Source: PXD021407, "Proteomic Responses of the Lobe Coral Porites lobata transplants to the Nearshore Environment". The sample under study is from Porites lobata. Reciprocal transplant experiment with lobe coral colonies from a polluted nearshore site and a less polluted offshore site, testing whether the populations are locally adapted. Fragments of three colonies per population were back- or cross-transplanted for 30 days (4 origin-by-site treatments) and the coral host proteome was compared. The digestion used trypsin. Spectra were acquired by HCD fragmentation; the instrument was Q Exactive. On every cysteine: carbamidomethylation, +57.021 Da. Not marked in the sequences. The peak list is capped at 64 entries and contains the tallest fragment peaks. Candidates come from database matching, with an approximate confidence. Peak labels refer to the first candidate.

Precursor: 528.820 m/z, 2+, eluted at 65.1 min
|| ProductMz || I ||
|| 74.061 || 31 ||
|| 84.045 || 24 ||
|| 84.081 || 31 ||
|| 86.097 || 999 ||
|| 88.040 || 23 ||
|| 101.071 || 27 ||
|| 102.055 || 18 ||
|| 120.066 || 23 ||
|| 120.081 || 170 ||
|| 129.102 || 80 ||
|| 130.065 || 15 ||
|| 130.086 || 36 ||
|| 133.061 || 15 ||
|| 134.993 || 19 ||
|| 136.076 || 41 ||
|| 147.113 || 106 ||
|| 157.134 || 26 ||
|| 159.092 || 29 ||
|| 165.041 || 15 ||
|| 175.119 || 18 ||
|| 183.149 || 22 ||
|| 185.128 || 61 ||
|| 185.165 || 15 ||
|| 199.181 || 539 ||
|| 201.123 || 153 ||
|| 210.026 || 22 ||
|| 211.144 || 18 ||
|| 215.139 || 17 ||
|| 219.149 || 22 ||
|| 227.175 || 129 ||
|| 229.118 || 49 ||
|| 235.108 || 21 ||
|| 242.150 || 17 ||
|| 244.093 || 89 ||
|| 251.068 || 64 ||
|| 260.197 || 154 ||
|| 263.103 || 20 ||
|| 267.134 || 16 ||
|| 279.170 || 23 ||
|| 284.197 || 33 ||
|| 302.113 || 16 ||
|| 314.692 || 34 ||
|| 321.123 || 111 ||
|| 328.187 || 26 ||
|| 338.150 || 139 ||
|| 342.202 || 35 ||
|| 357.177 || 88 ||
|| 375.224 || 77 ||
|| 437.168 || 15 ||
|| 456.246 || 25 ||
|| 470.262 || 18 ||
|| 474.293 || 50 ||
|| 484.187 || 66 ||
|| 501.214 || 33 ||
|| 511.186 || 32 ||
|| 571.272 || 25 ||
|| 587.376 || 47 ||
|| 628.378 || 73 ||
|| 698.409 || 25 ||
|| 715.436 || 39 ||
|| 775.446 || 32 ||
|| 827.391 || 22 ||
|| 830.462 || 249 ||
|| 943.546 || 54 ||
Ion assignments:
y1: 147.113
y2: 260.197
y3: 375.224
y4: 474.293
y5: 587.376
y6: 715.436
y7: 830.462
y8: 943.546
b2: 227.175
b3: 342.202
b4: 470.262
y1-H2O: 129.102
y1-NH3: 130.086
y6-NH3: 698.409
a2: 199.181
int LD-CO: 201.123
int LD: 229.118
int QL: 242.150
int DQ: 244.093
int LVD: 328.187
int LDQ: 357.177
int DQLV: 456.246
Imm-Q-NH3: 84.045
Imm-K-NH3: 84.081
Imm-L/I: 86.097
Imm-D: 88.040
Imm-Q: 101.071
Sequences that fit: {"LLDQLVDLK": "99%"}
Calculated monoisotopic mass: 1055.6227 Da; Matched intensity: 70%; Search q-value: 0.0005; Observed mass: 1055.625 Da